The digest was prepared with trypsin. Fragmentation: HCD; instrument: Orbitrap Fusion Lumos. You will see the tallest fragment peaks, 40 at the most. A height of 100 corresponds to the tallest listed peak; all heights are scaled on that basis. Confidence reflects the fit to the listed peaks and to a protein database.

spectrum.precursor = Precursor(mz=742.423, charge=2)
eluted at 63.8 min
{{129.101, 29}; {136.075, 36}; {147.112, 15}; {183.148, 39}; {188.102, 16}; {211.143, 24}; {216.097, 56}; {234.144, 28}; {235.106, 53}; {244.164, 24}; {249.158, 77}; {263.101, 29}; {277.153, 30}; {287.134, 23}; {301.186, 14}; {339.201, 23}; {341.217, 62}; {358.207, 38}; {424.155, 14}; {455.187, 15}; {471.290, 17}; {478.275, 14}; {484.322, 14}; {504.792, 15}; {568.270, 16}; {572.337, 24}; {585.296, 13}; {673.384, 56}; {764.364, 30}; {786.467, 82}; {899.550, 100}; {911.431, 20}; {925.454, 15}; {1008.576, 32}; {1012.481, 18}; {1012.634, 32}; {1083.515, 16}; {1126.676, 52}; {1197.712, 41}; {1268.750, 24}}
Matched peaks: y1 +K 147.112; y2 +P 244.164; y3 +G 301.186; y4 +G 358.207; y5 +I 471.290; y6 +T 572.337; y7 +T 673.384; y8 +L 786.467; y9 +L 899.550; y10 +L 1012.634; y11 +N 1126.676; y12 +A 1197.712; y13 +A 1268.750; b2 +NT 216.097; b3 +A 287.134; b6 +ANL 585.296; y1-H2O 129.101; b5-NH3 455.187; b6-NH3 568.270; a2 188.102; NLL internal 341.217
Candidate: NTAANLLLTTIGGPK (confident, 99%)
Modified residues: none
Monoisotopic mass: 1482.8406 Da
Explained intensity: 59%
Backbone bonds with an ion: 13 of 14
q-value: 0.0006
Measured neutral mass: 1482.831 Da
Specificity: one end was not made by the enzyme